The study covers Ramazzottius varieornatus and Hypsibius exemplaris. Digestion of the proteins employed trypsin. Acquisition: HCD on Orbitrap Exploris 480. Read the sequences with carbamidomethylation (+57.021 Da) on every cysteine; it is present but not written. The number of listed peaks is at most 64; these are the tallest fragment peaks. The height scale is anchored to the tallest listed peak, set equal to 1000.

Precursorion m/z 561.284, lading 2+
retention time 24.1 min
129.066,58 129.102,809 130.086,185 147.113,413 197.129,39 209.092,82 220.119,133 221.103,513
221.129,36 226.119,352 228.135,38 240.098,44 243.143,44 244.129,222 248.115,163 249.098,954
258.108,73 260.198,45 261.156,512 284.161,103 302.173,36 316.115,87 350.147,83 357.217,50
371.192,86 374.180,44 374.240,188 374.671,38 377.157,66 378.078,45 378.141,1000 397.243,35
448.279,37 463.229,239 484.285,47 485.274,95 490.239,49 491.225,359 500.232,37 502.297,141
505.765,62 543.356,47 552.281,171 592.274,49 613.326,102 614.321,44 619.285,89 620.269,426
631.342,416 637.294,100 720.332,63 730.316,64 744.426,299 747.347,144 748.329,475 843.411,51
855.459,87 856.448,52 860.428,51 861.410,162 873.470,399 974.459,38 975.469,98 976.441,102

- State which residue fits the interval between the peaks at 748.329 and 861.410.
  A gap of 113.081 fits leucine or isoleucine (L/I), residue mass 113.084.

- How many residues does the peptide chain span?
  9 residues in total.

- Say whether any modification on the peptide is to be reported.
  Yes. Reportable: cyclisation to pyroglutamate on the N-terminus.

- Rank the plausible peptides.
  (-17.03)-QHEIEQLNK
Estimated probability: 99%

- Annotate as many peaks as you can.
  147.113 = y1; 261.156 = y2; 374.240 = y3; 502.297 = y4; 631.342 = y5; 744.426 = y6; 873.470 = y7; 505.765 = y8++; 249.098 = b2; 378.141 = b3; 491.225 = b4; 620.269 = b5; 748.329 = b6; 374.671 = b6++; 861.410 = b7; 129.102 = y1-H2O; 130.086 = y1-NH3; 244.129 = y2-NH3; 357.217 = y3-NH3; 484.285 = y4-H2O; 485.274 = y4-NH3; 243.143 = y4-NH3++; 613.326 = y5-H2O; 614.321 = y5-NH3; 855.459 = y7-H2O; 856.448 = y7-NH3; 730.316 = b6-H2O; 221.103 = a2; 350.147 = a3; 463.229 = a4; 592.274 = a5; 720.332 = a6; 552.281 = prec-H2O++; 228.135 = LN internal; 240.098 = EQ-H2O internal; 258.108 = EQ internal; 371.192 = IEQ internal; 500.232 = EIEQ internal